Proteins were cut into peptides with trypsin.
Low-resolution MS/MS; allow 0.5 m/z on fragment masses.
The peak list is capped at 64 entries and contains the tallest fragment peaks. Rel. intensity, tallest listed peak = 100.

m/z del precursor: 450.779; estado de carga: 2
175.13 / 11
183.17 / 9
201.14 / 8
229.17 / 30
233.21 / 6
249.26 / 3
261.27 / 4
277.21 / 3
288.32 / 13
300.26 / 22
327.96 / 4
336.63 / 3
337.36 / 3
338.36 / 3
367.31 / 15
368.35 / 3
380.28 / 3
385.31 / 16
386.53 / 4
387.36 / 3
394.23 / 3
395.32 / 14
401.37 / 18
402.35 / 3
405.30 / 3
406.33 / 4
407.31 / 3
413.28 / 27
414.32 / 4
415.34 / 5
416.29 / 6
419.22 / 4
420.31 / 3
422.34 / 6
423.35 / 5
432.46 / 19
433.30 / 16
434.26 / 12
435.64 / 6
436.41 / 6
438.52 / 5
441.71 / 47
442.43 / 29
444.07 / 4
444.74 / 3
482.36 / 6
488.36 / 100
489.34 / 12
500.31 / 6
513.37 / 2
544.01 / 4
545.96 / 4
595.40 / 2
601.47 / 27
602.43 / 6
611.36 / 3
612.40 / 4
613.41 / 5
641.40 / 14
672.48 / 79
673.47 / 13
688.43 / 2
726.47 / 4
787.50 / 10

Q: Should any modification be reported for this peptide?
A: No.

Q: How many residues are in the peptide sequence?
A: Length: 8 residues.

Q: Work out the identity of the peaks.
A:
175.13	y1+
288.32	y2+
401.37	y3+
488.36	y4+
601.47	y5+
672.48	y6+
787.50	y7+
229.17	b2+
300.26	b3+
413.28	b4+
500.31	b5+
613.41	b6+
726.47	b7+
395.32	b4-H2O+
482.36	b5-H2O+
595.40	b6-H2O+
201.14	a2+
385.31	a4+ or y7-H2O++
441.71	prec-H2O++
402.35	y3+ iso1
414.32	b4+ iso1
489.34	y4+ iso1
602.43	y5+ iso1
673.47	y6+ iso1

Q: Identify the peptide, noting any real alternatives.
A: LDALSLLR
Estimated confidence: secure, 99%

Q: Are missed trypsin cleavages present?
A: None were missed.

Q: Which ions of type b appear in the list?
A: b2, b3, b4, b5, b6 and b7.

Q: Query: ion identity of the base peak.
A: The ion at m/z 488.36 is y4+, corresponding to the last 4 residues (SLLR), charge 1+.

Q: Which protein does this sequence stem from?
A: Glucose-6-phosphate 1-dehydrogenase (A0A8W8M5I8), residues 44 to 51; it is shared, with other genes numbering 5.